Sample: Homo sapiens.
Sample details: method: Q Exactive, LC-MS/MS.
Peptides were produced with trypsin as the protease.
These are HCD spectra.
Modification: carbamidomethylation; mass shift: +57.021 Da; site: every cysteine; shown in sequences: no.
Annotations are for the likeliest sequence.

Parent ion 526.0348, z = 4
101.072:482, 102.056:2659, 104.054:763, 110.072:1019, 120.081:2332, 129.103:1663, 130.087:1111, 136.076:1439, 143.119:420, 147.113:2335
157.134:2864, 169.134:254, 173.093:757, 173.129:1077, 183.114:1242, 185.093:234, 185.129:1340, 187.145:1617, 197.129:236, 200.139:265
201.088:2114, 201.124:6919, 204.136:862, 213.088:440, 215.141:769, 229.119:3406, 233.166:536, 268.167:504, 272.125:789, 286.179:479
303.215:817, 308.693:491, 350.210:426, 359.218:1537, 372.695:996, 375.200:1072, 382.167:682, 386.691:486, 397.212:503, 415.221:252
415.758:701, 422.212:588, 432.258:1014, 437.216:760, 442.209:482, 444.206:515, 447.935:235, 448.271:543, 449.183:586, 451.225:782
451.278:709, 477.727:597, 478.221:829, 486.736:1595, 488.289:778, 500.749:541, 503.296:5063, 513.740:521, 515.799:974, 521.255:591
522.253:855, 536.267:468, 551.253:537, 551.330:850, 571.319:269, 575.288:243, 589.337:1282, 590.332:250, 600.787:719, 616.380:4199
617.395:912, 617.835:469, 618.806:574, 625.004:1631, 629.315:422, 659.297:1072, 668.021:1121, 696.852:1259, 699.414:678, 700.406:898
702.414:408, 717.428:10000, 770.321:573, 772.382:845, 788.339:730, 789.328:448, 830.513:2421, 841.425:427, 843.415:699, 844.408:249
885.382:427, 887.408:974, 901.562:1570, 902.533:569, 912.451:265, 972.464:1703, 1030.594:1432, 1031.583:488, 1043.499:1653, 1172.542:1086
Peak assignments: 147.113 -> y1, 303.215 -> y2, 432.258 -> y3, 503.296 -> y4, 616.380 -> y5, 308.693 -> y5++, 717.428 -> y6, 359.218 -> y6++, 830.513 -> y7, 415.758 -> y7++, 451.278 -> y8++, 1030.594 -> y9, 515.799 -> y9++, 625.004 -> y16+++, 668.021 -> y17+++, 229.119 -> b2, 887.408 -> b7, 444.206 -> b7++, 500.749 -> b8++, 536.267 -> b9++, 600.787 -> b10++, 129.103 -> y1-H2O, 130.087 -> y1-NH3, 699.414 -> y6-H2O, 700.406 -> y6-NH3, 350.210 -> y6-H2O++, 201.124 -> a2, 157.134 -> int LA-CO, 173.093 -> int AE-CO, 185.129 -> int LA, 187.145 -> int IT-CO, 197.129 -> int IT-H2O, 201.088 -> int AE, 215.141 -> int IT, 268.167 -> int AIT-H2O, 272.125 -> int AEA, 286.179 -> int AIT, 415.221 -> int EAIT, 101.072 -> immonium Q, 102.056 -> immonium E, 104.054 -> immonium M
Sequences that fit:
1) VEMERQNLAEAITLAERK | 99%
Molecular formula: C88H153N27O30S; Protein: Golgin subfamily A member 5 (GOLGA5, Q8TBA6); Taxon: Homo sapiens; Observed mass: 2100.110 Da; Order taken from the database: M3-N7